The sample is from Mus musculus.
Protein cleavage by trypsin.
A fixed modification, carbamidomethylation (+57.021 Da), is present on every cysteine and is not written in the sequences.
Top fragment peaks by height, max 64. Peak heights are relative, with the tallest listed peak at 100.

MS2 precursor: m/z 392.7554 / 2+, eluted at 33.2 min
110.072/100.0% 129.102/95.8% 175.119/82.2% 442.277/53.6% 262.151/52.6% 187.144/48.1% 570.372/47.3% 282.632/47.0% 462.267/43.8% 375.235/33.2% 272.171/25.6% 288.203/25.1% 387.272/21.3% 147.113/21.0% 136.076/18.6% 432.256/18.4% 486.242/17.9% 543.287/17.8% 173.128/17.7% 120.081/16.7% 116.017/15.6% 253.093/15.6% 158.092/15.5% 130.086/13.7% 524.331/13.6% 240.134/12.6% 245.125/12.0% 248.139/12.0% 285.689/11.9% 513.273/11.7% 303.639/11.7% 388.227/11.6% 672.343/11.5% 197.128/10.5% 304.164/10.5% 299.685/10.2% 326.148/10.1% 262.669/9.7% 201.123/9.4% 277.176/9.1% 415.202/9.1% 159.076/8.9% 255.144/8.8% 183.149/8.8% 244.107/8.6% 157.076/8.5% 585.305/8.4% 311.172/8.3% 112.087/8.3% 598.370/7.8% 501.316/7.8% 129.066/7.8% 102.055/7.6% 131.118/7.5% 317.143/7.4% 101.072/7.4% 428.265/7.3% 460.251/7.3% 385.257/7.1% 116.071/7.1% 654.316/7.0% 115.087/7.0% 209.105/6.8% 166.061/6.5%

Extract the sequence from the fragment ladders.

The precursor appears at m/z 392.7554 with charge 2+; its neutral mass is 783.496 Da.

The y-ion series, read from the C-terminus, with a start of 19.018 (water plus a proton):
y1 175.119: +156.101 = R
y2 288.203: +113.084 = L/I
y3 385.257: +97.054 = P
y4 442.277: +57.020 = G
y5 570.372: +128.095 = K
Subtract the last y ion from the whole peptide (MH+): 214.13 = a gap consistent with L/I + T

That gives <gap 214.13>KGPLR; these steps do not settle the rest. I and L are not distinguished.

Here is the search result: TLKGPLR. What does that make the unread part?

214.13 Da is TL, whose residues add up to 214.132.
Whole peptide: calculated 783.497 Da, measured 783.496.

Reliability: secure, 98%
Fragment matches: 112.087 [immonium R-NH3], 158.092 [y1-NH3], 175.119 [y1], 187.144 [a2], 197.128 [b2-H2O], 277.176 [y5-NH3^2+], 285.689 [y5^2+], 288.203 [y2], 385.257 [y3], 442.277 [y4], 570.372 [y5]